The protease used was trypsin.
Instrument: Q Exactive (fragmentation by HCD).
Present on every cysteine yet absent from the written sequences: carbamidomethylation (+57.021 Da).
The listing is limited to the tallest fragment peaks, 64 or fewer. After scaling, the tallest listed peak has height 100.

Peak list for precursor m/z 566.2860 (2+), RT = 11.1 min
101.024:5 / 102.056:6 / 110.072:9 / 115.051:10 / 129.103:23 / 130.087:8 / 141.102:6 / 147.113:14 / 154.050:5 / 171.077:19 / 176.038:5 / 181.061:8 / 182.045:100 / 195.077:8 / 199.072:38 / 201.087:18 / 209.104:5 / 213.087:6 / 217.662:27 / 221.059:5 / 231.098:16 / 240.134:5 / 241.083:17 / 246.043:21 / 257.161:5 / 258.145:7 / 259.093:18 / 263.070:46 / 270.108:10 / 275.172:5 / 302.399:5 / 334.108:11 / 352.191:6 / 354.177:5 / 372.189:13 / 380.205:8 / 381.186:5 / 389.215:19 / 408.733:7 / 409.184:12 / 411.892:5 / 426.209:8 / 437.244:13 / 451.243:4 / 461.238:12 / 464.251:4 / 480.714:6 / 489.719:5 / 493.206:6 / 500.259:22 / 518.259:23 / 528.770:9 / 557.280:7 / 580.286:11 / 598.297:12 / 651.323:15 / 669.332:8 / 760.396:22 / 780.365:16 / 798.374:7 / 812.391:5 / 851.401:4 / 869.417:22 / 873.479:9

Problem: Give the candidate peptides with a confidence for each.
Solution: EEIK[+114.0429]ENQK, very high, 99%

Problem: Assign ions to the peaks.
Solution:
mz,ion
102.056,a1
129.103,y1-H2O
130.087,y1-NH3
147.113,y1
231.098,a2
241.083,b2-H2O
257.161,y2-H2O
258.145,y2-NH3
259.093,b2
275.172,y2
389.215,y3
437.244,y6^2
518.259,y4
557.280,precursor-H2O^2
760.396,y5
873.479,y6

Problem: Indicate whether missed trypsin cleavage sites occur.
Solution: None.

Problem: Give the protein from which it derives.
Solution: UDP-glucose:glycoprotein glucosyltransferase 2 (UGGT2, Q9NYU1), residues 357 to 364.

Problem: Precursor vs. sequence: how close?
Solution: The m/z calculates to 566.2857, so the error is +0.6 ppm.

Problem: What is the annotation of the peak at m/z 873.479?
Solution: Ion y6 is the peak at m/z 873.479: the last 6 residues (IKENQK), charge 1+.